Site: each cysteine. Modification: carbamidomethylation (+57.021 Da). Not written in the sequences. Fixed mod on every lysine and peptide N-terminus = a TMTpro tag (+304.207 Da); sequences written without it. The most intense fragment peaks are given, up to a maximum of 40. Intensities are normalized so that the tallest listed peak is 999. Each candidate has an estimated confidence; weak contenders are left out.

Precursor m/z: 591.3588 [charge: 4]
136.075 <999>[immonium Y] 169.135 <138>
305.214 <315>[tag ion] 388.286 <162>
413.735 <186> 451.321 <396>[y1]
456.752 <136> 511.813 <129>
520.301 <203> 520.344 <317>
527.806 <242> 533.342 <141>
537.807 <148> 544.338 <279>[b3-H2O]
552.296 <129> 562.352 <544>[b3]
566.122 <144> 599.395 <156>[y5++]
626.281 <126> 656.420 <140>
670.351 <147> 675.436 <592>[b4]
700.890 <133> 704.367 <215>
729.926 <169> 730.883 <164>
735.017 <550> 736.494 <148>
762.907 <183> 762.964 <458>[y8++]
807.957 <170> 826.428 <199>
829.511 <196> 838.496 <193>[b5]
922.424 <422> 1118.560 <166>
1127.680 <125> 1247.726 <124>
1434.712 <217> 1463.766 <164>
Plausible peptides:
* GISIYPETLSNKK 90%
Modifications: only the fixed ones; Elemental formula: C89[13C]21H183N19[15N]6O30; Monoisotopic mass: 2361.4089 Da; Cleavages seen: 5 of 12; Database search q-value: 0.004; From protein: Synaptotagmin-11 (SYT11, Q9BT88); Location: 61-73; Species: Homo sapiens; Observed mass: 2361.406 Da

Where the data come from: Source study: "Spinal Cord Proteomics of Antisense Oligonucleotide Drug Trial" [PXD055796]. The sample was taken from Homo sapiens. Experimental condition: run type: fraction series; material: spinal cord tissue; extract: high-pH reversed-phase peptide fraction; fraction: 28. The digestion used trypsin. Fragmentation: HCD; instrument: Orbitrap Astral.